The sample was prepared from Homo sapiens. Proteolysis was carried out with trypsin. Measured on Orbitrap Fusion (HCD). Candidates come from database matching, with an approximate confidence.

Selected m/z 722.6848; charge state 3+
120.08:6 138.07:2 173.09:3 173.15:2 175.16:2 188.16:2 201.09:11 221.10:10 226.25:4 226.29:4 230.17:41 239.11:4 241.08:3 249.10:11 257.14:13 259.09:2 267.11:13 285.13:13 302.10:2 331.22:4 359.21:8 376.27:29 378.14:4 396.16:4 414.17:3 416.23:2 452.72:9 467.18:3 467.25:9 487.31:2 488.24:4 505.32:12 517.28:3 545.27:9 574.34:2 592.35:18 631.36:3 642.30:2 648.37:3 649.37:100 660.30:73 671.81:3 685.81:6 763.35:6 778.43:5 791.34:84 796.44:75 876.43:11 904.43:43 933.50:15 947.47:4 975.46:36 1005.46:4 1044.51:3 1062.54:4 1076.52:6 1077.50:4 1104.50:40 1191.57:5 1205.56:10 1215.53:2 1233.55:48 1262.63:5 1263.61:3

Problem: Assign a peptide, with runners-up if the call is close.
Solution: (tmt)-EGEDMIAEEHFGSEK(tmt) 99%

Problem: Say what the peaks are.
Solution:
ion	m/z
imm F	120.08
int AE-CO	173.09
int AE	201.09
intact tag	230.17
int EH-CO	239.11
int EE-H2O	241.08
int EH-H2O	249.10
int HF-CO	257.14
int EE	259.09
int EH	267.11
int HF	285.13
int GED	302.10
a1	331.22
b1	359.21
y1	376.27
int EHF	414.17
b2	416.23
y6²⁺	467.25
y2-H2O	487.31
y2	505.32
a3	517.28
b3	545.27
y3-H2O	574.34
y3	592.35
y4-H2O	631.36
y4	649.37
b4	660.30
b10²⁺	685.81
a5	763.35
y5-H2O	778.43
b5	791.34
y5	796.44
a6	876.43
b6	904.43
y6	933.50
a7	947.47
b7	975.46
y7	1062.54
a8	1076.52
b8	1104.50
y8	1191.57
a9	1205.56
b9-H2O	1215.53
b9	1233.55

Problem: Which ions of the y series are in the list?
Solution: y1, y2, y3, y4, y5, y6, y7 and y8.

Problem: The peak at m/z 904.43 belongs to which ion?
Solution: The annotation at m/z 904.43 is b6, which stands for the first 6 residues (EGEDMI), charge 1+.